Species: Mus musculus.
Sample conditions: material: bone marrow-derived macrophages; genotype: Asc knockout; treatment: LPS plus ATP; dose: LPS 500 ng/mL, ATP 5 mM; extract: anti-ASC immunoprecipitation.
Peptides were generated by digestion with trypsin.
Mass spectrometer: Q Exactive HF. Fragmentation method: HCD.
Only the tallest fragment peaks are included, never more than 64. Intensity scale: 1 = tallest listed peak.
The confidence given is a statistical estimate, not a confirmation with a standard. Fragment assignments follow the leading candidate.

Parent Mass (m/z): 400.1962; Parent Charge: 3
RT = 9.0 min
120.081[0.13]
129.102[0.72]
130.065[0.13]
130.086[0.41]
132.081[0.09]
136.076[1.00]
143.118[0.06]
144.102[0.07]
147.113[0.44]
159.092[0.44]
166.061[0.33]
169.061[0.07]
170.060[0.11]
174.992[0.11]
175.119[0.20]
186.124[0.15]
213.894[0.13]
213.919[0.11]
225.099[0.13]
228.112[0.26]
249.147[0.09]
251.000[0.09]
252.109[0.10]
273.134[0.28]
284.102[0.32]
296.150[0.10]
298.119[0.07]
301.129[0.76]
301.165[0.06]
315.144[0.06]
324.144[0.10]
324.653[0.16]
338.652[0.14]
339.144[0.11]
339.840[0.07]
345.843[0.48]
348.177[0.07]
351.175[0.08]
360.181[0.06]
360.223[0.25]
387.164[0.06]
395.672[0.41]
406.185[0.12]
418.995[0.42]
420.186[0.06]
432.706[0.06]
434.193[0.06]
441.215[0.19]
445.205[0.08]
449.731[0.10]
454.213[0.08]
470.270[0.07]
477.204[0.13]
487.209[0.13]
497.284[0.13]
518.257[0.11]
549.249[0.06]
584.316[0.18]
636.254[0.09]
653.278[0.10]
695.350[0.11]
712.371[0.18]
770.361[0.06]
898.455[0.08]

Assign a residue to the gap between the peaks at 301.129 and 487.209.
Here the gap is 186.080, a match for tryptophan (W) with its residue mass of 186.079.

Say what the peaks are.
y1 +K at 147.113 | y3 +NV at 360.223 | y4 +H at 497.284 | y4^2 at 249.147 | y5 +S at 584.316 | y6 +Q at 712.371 | y7 +W at 898.455 | y7^2 at 449.731 | y8^2 +H at 518.257 | y8^3 at 345.843 | b2 +YH at 301.129 | b3 +W at 487.209 | b6^2 +QSH at 420.186 | b7^2 +N at 477.204 | y1-H2O at 129.102 | y1-NH3 at 130.086 | y6-NH3 at 695.350 | y6-NH3^2 at 348.177 | y7-NH3^2 at 441.215 | a2 at 273.134 | int(SH) at 225.099 | int(HN) at 252.109 | int(HW-CO) at 296.150 | int(WQ) at 315.144 | int(HW) at 324.144 | int(SHN) at 339.144 | Y immonium at 136.076 | W immonium at 159.092

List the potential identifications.
YHWQSHNVK [0.99]